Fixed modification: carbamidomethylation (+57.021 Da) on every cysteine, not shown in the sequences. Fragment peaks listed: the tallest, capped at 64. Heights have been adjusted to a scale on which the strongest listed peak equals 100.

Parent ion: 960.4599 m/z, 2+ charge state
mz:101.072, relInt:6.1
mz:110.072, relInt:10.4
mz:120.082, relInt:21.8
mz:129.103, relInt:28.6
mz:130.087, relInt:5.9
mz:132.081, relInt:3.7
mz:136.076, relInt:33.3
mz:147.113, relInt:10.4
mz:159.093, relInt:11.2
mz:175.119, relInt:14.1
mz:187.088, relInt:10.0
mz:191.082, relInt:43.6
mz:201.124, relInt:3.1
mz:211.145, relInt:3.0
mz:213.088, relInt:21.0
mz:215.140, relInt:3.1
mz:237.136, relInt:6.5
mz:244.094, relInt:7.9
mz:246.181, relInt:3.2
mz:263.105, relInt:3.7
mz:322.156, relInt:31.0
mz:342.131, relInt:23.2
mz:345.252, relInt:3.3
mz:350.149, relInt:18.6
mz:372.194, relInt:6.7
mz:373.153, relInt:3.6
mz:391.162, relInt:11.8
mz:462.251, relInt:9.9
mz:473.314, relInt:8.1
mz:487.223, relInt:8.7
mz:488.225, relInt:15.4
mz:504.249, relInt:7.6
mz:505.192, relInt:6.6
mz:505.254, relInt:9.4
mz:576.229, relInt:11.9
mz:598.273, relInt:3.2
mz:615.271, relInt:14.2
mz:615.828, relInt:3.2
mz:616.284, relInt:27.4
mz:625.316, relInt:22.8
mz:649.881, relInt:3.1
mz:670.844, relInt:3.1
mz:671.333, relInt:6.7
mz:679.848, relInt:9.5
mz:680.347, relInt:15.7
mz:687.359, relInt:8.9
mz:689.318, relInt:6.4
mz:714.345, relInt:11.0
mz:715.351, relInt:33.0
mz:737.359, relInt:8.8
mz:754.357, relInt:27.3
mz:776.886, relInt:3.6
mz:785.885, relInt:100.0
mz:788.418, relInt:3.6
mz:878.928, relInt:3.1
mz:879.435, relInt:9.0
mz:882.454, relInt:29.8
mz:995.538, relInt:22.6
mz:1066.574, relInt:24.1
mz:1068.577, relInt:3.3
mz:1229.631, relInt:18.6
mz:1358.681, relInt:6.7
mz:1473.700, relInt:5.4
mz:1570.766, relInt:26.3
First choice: YWPDEYALKEYGVMR [0.99]
PTMs: none | Elemental formula: C90H126N20O25S | Monoisotopic mass: 1918.8924 Da | Explained intensity: 59% | Backbone bonds with an ion: 12 of 14 | Protein: Tyrosine-protein phosphatase non-receptor type 11 (PTPN11, Q06124) | Taxon: Homo sapiens | Order not shown by the fragments: G12-M14
Fragment assignments:
mz:101.072, relInt:6.1, ann:?
mz:110.072, relInt:10.4, ann:?
mz:120.082, relInt:21.8, ann:?
mz:129.103, relInt:28.6, ann:?
mz:130.087, relInt:5.9, ann:?
mz:132.081, relInt:3.7, ann:?
mz:136.076, relInt:33.3, ann:Y immonium
mz:147.113, relInt:10.4, ann:?
mz:159.093, relInt:11.2, ann:W immonium
mz:175.119, relInt:14.1, ann:y1
mz:187.088, relInt:10.0, ann:?
mz:191.082, relInt:43.6, ann:?
mz:201.124, relInt:3.1, ann:?
mz:211.145, relInt:3.0, ann:?
mz:213.088, relInt:21.0, ann:int(PD)
mz:215.140, relInt:3.1, ann:?
mz:237.136, relInt:6.5, ann:?
mz:244.094, relInt:7.9, ann:?
mz:246.181, relInt:3.2, ann:?
mz:263.105, relInt:3.7, ann:?
mz:322.156, relInt:31.0, ann:a2
mz:342.131, relInt:23.2, ann:int(PDE)
mz:345.252, relInt:3.3, ann:?
mz:350.149, relInt:18.6, ann:b2
mz:372.194, relInt:6.7, ann:?
mz:373.153, relInt:3.6, ann:?
mz:391.162, relInt:11.8, ann:?
mz:462.251, relInt:9.9, ann:y4
mz:473.314, relInt:8.1, ann:?
mz:487.223, relInt:8.7, ann:?
mz:488.225, relInt:15.4, ann:?
mz:504.249, relInt:7.6, ann:?
mz:505.192, relInt:6.6, ann:int(PDEY)
mz:505.254, relInt:9.4, ann:?
mz:576.229, relInt:11.9, ann:int(PDEYA)
mz:598.273, relInt:3.2, ann:?
mz:615.271, relInt:14.2, ann:?
mz:615.828, relInt:3.2, ann:?
mz:616.284, relInt:27.4, ann:?
mz:625.316, relInt:22.8, ann:y5
mz:649.881, relInt:3.1, ann:?
mz:670.844, relInt:3.1, ann:y11-H2O++
mz:671.333, relInt:6.7, ann:y11-NH3++
mz:679.848, relInt:9.5, ann:y11++
mz:680.347, relInt:15.7, ann:y11++ isotope
mz:687.359, relInt:8.9, ann:?
mz:689.318, relInt:6.4, ann:int(PDEYAL)
mz:714.345, relInt:11.0, ann:?
mz:715.351, relInt:33.0, ann:?
mz:737.359, relInt:8.8, ann:y12++
mz:754.357, relInt:27.3, ann:y6
mz:776.886, relInt:3.6, ann:y13-H2O++
mz:785.885, relInt:100.0, ann:y13++
mz:788.418, relInt:3.6, ann:?
mz:878.928, relInt:3.1, ann:y14++
mz:879.435, relInt:9.0, ann:?
mz:882.454, relInt:29.8, ann:y7
mz:995.538, relInt:22.6, ann:y8
mz:1066.574, relInt:24.1, ann:y9
mz:1068.577, relInt:3.3, ann:?
mz:1229.631, relInt:18.6, ann:y10
mz:1358.681, relInt:6.7, ann:y11
mz:1473.700, relInt:5.4, ann:y12
mz:1570.766, relInt:26.3, ann:y13

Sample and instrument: Sample source (organism): Homo sapiens. Conditions of this sample: material: cell line; strain: IOSE397. The enzyme used for digestion was trypsin. The data were collected using HCD fragmentation.